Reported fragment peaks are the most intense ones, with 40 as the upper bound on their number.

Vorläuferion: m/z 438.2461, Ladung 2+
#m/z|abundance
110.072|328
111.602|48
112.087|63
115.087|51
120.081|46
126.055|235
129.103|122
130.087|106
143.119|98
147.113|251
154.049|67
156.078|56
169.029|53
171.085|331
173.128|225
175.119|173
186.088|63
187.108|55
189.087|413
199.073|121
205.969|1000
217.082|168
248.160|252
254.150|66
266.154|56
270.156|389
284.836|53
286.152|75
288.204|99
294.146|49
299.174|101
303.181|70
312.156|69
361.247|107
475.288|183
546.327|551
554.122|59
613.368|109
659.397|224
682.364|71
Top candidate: ESLANLTK
How sure: 0.99
Mods: none
Molecular formula: C37H66N10O14
Calculated mass: 874.4760 Da
Backbone bonds with an ion: 6 of 7
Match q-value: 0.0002
Protein match: PUA domain-containing protein (PF0071, Q8U4L1)
Position in protein: 409-416
Peak annotations:
y1 147.113
y2 248.160
y3 361.247
y4 475.288
y5 546.327
b2 217.082
y1-H2O 129.103
y1-NH3 130.087
b2-H2O 199.073
b3-H2O 312.156
a2 189.087
internal LAN 299.174

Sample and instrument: Biological source: Pyrococcus furiosus. Structure-function study of archaeal RNA polymerase and Spt4/5 in Pyrococcus furiosus. Affinity purification-mass spectrometry compared His-tagged RNA polymerase (rpoD-tagged strain) pulldowns with a His-tag-only control strain to identify interacting proteins, four replicates each. Recorded for this sample: strain: HisOnly; material: His-tag affinity eluate from cell lysate; genotype: plasmid expressing 6xHis-tag only; treatment: pulldown bait: His-tag only (control); time: 12 hours growth; medium: half-strength SME with yeast extract, peptone, pyruvate; setting: 95 °C, anaerobic. Protease used: trypsin. Spectra from Q Exactive HF.